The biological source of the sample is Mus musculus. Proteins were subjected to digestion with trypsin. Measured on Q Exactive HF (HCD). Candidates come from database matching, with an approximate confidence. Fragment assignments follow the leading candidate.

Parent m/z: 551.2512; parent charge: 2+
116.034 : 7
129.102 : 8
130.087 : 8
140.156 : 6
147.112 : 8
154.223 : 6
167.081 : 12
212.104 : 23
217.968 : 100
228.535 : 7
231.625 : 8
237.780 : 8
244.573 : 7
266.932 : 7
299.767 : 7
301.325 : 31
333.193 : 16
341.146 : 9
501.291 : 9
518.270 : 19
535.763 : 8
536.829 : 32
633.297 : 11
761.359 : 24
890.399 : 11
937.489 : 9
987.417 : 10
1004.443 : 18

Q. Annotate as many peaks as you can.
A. 147.112 y1 | 333.193 y2 | 518.270 y4 | 633.297 y5 | 761.359 y7 | 890.399 y8 | 1004.443 y9 | 212.104 b2 | 341.146 b3 | 129.102 y1-18 | 130.087 y1-17 | 987.417 y9-17

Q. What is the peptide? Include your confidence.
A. PNEGADGQWK (confidence 99%)

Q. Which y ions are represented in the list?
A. y1, y2, y4, y5, y7, y8 and y9.

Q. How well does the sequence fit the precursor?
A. Using the theoretical m/z of 551.2516, one obtains an error of -0.8 ppm.